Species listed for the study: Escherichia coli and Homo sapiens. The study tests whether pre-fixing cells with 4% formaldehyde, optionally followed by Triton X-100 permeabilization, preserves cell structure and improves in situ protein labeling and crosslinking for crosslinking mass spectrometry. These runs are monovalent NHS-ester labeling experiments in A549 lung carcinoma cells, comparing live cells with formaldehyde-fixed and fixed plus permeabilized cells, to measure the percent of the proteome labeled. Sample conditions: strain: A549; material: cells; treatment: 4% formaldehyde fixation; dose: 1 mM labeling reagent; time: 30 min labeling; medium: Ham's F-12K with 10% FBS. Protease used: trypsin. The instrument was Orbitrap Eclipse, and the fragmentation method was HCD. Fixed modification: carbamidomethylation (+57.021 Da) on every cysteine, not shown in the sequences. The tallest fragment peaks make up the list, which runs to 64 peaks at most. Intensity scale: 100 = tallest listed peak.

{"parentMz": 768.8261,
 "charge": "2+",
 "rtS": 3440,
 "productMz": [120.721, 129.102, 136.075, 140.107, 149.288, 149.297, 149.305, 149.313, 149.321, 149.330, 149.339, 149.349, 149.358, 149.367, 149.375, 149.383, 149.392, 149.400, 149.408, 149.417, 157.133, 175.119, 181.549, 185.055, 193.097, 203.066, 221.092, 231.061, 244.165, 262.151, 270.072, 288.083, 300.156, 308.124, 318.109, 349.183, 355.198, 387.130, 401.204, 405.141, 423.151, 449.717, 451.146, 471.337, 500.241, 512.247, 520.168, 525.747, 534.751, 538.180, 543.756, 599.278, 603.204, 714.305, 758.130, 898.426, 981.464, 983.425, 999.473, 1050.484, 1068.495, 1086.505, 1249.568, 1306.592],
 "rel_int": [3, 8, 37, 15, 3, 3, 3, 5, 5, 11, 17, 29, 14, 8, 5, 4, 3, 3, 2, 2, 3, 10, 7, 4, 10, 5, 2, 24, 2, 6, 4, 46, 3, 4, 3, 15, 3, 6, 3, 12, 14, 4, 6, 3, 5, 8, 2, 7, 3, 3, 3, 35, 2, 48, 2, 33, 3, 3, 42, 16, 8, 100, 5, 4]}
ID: DDGYSTK(prop)DSYSSR (prob. 90%)
Chemical formula: C63H93N17O28 | Precursor mass error: +0.0 ppm | Explained intensity: 70% | Backbone bonds with an ion: 11 of 12 | Neutral mass: 1535.638 Da
Interpreted peaks: 175.119 y1; 262.151 y2; 349.183 y3; 512.247 y4; 599.278 y5; 714.305 y6; 898.426 y7; 449.717 y7++; 999.473 y8; 500.241 y8++; 1086.505 y9; 543.756 y9++; 1249.568 y10; 1306.592 y11; 231.061 b2; 288.083 b3; 451.146 b4; 538.180 b5; 981.464 y8-H2O; 1068.495 y9-H2O; 534.751 y9-H2O++; 270.072 b3-H2O; 520.168 b5-H2O; 203.066 a2; 423.151 a4; 193.097 int(GY-CO); 221.092 int(GY); 300.156 int(K(prop)D); 308.124 int(GYS); 401.204 int(TK(prop)D); 136.075 immonium Y